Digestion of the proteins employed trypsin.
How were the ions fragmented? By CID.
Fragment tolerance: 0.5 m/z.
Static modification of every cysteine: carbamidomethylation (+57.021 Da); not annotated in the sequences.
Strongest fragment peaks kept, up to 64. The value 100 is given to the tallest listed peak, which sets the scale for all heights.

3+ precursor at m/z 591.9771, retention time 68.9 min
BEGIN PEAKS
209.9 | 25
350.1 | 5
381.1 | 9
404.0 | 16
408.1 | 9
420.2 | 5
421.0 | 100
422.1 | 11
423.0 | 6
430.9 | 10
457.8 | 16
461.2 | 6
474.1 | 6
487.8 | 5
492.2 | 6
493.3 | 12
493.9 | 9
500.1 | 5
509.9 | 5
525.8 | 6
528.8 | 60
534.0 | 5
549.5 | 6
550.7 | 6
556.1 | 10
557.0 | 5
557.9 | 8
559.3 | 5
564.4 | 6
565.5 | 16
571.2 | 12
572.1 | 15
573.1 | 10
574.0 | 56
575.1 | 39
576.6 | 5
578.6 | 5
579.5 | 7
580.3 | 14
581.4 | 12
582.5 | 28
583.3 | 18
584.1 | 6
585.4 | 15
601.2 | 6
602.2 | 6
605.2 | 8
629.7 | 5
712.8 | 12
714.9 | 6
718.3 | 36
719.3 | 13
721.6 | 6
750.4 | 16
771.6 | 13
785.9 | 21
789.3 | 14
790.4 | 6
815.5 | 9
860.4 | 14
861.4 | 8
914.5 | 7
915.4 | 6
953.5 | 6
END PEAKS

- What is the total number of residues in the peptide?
  Peptide length = 17 residues.

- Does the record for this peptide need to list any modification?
  Modifications to report: none.

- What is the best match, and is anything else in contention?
  1) YWIAALPVADDNVAAGK, 99%

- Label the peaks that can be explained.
  350.1 = b2+, 430.9 = y9++, 457.8 = b8++, 493.3 = b9++, 528.8 = y11++, 550.7 = b10++, 559.3 = y6+, 585.4 = y12++, 605.2 = b5+, 712.8 = y15++, 714.9 = b13++, 718.3 = b6+, 719.3 = b6+ isotope, 750.4 = b14++, 785.9 = b15++, 789.3 = y8+, 790.4 = y8+ isotope, 815.5 = b7+, 860.4 = y9+, 861.4 = y9+ isotope, 914.5 = b8+

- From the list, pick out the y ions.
  y6, y8, y9, y11, y12 and y15.

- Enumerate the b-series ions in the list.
  b2, b5, b6, b7, b8, b9, b10, b13, b14 and b15.

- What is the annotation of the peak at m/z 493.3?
  m/z: 493.3 | Ion: b9++ | Description: the first 9 residues (YWIAALPVA), charge 2+